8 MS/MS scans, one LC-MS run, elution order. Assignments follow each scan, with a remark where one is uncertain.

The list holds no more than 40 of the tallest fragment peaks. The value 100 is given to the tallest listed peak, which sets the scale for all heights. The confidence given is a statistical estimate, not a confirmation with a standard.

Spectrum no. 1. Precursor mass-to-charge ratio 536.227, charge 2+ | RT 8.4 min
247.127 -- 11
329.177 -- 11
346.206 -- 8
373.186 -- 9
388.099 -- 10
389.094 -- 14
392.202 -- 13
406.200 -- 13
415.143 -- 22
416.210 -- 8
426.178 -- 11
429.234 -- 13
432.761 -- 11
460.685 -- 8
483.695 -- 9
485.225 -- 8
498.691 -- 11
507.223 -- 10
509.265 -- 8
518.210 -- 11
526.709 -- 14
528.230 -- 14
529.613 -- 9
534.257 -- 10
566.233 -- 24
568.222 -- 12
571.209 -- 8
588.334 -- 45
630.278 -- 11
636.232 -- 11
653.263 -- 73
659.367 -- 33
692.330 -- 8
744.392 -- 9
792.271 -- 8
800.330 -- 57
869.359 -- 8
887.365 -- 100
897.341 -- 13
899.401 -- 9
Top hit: (+26)-ASSFSC(cam)GSSR, 85%
Backbone bonds with an ion: 6 of 9
Peak assignments:
406.20	y(4)
566.23	y(5)
653.26	y(6)
800.33	y(7)
887.37	y(8)
897.34	b(9)
636.23	y(6)-17
869.36	y(8)-18

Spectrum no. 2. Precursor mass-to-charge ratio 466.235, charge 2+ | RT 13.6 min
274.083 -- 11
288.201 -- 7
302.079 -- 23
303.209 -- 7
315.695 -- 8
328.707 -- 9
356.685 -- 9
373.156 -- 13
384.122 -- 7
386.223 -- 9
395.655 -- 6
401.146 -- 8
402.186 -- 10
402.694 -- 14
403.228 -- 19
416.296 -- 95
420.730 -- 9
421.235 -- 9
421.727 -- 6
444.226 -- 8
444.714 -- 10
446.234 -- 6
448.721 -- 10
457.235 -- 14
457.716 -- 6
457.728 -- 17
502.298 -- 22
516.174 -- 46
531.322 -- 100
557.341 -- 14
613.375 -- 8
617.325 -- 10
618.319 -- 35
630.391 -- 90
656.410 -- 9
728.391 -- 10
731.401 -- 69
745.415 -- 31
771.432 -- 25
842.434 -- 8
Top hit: (+26)-C(cam)DVDIRK, 90%
Backbone bonds with an ion: 5 of 6
Peak assignments:
303.21	y(2)
416.30	y(3)
531.32	y(4)
630.39	y(5)
315.70	y(5)(2+)
745.42	y(6)
302.08	b(2)
401.15	b(3)
516.17	b(4)
728.39	y(6)-17
274.08	a(2)
373.16	a(3)

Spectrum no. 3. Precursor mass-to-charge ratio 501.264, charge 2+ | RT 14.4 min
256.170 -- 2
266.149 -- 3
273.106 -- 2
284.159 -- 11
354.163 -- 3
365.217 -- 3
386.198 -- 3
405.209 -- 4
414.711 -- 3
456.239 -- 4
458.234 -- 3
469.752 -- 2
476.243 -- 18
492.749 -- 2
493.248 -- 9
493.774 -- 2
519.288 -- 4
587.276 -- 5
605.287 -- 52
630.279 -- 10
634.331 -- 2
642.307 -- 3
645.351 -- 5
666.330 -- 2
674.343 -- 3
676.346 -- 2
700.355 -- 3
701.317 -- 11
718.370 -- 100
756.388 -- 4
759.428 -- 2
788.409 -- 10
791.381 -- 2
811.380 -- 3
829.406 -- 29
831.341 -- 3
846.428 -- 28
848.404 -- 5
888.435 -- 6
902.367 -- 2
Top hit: (ac)-LQLEATER, 90%
Elemental formula: C42H72N12O16
Backbone bonds with an ion: 5 of 7
Peak assignments:
405.21	y(3)
476.24	y(4)
605.29	y(5)
718.37	y(6)
846.43	y(7)
284.16	b(2)
458.23	y(4)-18
587.28	y(5)-18
700.36	y(6)-18
829.41	y(7)-17
414.71	y(7)-18(2+)
266.15	b(2)-18
492.75	precursor-17(2+)

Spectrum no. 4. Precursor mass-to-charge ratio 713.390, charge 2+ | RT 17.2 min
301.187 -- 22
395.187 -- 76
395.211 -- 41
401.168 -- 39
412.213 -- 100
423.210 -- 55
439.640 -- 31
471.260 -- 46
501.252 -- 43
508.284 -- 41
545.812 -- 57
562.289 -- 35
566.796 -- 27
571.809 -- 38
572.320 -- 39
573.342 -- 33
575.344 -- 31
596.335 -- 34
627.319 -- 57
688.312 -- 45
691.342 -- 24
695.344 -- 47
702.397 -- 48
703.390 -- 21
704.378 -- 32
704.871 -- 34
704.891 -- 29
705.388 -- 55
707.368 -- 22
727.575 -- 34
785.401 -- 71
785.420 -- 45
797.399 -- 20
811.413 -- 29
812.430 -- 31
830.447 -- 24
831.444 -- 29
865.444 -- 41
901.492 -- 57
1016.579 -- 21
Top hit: (ac)-QLQLAQEAAQKR, 80%
Peak assignments:
573.34	y(5)
702.40	y(6)
830.45	y(7)
901.49	y(8)
571.81	y(10)(2+)
412.21	b(3)
596.34	b(5)
812.43	y(7)-18
395.19	b(3)-17
508.28	b(4)-17
707.37	b(6)-17
704.38	precursor-18(2+)
704.87	precursor-17(2+)

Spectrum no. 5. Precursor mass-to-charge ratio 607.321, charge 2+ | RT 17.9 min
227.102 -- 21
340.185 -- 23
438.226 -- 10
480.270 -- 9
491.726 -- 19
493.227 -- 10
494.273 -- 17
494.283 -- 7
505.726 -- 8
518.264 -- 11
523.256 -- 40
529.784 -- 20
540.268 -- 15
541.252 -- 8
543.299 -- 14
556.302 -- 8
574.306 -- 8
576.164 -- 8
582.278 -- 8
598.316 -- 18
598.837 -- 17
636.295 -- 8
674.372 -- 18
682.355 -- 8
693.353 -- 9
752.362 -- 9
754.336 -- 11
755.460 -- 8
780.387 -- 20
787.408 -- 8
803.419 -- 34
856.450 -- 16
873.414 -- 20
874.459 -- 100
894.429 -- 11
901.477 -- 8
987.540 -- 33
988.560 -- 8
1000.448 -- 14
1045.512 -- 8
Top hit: (+26)-EAIAELEREK, 40%
Peak assignments:
674.37	y(5)
803.42	y(6)
874.46	y(7)
987.54	y(8)
494.27	y(8)(2+)
529.78	y(9)(2+)
227.10	b(2)
340.19	b(3)
540.27	b(5)
856.45	y(7)-18
598.32	precursor-18(2+)

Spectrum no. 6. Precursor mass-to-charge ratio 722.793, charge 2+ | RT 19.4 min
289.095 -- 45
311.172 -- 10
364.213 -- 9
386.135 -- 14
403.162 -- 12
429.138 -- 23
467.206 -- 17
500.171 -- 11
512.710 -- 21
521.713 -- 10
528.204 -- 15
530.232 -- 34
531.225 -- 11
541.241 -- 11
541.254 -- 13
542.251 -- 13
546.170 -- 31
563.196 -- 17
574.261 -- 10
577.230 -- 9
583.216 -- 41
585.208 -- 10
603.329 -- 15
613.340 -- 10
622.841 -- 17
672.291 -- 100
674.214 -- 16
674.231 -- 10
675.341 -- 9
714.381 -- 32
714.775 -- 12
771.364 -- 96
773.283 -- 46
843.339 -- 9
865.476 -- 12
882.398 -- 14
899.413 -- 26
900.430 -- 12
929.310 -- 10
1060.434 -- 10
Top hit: C(pyrocam)LEC(cam)QVMC(cam)HPK, 65%
Peak assignments:
541.25	y(4)
672.29	y(5)
771.36	y(6)
899.41	y(7)
530.23	y(8)(2+)
386.14	b(3)
546.17	b(4)
674.23	b(5)
773.28	b(6)
882.40	y(7)-17
521.71	y(8)-17(2+)
289.10	internal-C(cam)Q
403.16	internal-LEC(cam)
429.14	internal-MC(cam)H
528.20	internal-VMC(cam)H
531.23	internal-LEC(cam)Q

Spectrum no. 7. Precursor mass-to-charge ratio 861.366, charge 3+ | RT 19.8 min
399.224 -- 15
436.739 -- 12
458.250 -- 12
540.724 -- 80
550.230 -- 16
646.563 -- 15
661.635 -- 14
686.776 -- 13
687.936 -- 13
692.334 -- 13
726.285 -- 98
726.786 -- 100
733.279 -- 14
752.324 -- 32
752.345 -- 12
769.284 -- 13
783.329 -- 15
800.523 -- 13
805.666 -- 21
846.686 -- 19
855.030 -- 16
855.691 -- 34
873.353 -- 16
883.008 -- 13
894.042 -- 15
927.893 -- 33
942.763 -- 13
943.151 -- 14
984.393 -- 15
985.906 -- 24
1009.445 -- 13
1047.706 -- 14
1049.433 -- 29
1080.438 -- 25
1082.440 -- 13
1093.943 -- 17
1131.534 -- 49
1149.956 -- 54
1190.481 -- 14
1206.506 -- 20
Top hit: GLLDSEDC(cam)KLPC(cam)NPC(cam)ATTN(deam)AC(cam)GK, 85%
Elemental formula: C102H168N30O40S4
Backbone bonds with an ion: 8 of 22
Peak assignments:
550.23	y(5)
752.32	y(7)
1080.44	y(10)
540.72	y(10)(2+)
726.29	y(13)(2+)
984.39	y(17)(2+)
1149.96	y(20)(2+)
1206.51	y(21)(2+)
399.22	b(4)
1131.53	b(10)
855.69	precursor-17(3+)
726.79	y(13)(2+) isotope

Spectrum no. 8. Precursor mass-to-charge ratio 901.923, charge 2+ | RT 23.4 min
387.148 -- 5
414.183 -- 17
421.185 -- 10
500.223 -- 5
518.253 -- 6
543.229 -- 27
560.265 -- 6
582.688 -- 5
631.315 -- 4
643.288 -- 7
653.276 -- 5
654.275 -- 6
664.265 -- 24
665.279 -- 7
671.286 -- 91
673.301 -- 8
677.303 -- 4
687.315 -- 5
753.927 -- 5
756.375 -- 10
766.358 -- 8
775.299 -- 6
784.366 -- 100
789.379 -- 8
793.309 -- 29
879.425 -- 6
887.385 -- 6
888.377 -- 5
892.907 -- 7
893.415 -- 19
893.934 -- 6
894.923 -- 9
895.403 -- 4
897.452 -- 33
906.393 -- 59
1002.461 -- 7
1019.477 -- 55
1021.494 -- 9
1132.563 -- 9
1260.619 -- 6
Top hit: (ac)-LEEEQIILEDQNC(cam)K, 90%
Elemental formula: C75H123N19O30S
Backbone bonds with an ion: 8 of 13
Peak assignments:
421.19	y(3)
664.27	y(5)
793.31	y(6)
906.39	y(7)
1019.48	y(8)
1132.56	y(9)
1260.62	y(10)
414.18	b(3)
543.23	b(4)
671.29	b(5)
784.37	b(6)
897.45	b(7)
775.30	y(6)-18
888.38	y(7)-18
1002.46	y(8)-17
653.28	b(5)-18
766.36	b(6)-18
643.29	a(5)
756.38	a(6)
892.91	precursor-18(2+)
893.42	precursor-17(2+)
387.15	internal-EEQ

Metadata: Organism of origin: Homo sapiens. Sample details: strain: HIEC-6; treatment: control IgG pull-down; extract: immunoprecipitation. Protein digestion was performed with trypsin. Measurements were performed with Bruker Daltonics timsTOF series as the instrument.